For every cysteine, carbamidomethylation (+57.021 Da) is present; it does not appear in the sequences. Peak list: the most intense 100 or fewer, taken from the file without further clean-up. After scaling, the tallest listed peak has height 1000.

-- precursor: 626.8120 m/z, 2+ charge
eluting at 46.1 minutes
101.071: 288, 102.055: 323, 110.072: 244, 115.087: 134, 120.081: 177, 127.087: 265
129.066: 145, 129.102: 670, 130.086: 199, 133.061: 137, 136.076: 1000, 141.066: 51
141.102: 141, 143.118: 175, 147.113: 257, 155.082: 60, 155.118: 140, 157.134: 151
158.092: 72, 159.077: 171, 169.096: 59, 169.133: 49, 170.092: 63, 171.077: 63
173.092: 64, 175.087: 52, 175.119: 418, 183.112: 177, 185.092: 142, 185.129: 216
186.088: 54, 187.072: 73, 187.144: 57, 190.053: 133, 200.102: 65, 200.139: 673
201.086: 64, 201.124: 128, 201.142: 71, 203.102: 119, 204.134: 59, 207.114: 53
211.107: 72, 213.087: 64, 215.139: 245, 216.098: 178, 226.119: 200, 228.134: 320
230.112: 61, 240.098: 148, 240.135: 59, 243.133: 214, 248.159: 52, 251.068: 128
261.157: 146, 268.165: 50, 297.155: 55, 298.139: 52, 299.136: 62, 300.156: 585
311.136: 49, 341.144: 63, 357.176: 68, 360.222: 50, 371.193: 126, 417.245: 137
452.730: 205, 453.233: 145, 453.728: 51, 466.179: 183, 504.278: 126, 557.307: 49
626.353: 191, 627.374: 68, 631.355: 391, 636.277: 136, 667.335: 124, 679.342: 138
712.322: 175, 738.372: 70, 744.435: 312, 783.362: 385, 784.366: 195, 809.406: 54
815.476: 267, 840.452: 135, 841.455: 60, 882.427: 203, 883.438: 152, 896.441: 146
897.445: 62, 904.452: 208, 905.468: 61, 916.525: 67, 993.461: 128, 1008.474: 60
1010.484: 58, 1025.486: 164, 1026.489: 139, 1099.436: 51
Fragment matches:
* 147.113 = y1 +K
* 261.157 = y2 +N
* 360.222 = y3 +V
* 417.245 = y4 +G
* 504.278 = y5 +S
* 667.335 = y6 +Y
* 738.372 = y7 +A
* 809.406 = y8 +A
* 896.441 = y9 +S
* 1025.486 = y10 +E
* 228.134 = b2 +NL
* 357.176 = b3 +E
* 129.102 = y1-H2O
* 130.086 = y1-NH3
* 1008.474 = y10-NH3
* 211.107 = b2-NH3
* 200.139 = a2
* 230.112 = int(SAA)
* 102.055 = imm. E
* 136.076 = imm. Y
* 201.142 = a2 isotope
* 897.445 = y9 isotope
* 1026.489 = y10 isotope
Putative peptide: NLESAAYSGVNK
Assignment confidence: secure, 99%
Molecular formula: C53H85N15O20 | Calculated mass: 1251.6095 Da | Intensity explained: 32%

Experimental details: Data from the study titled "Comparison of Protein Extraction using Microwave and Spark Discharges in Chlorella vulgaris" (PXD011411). The sample was prepared from Chlorella vulgaris. Sample conditions: material: whole cells; treatment: spark discharge; extract: pellet; time: directly processed. Digestion was done with trypsin. The instrument was Q Exactive, and the fragmentation method was HCD.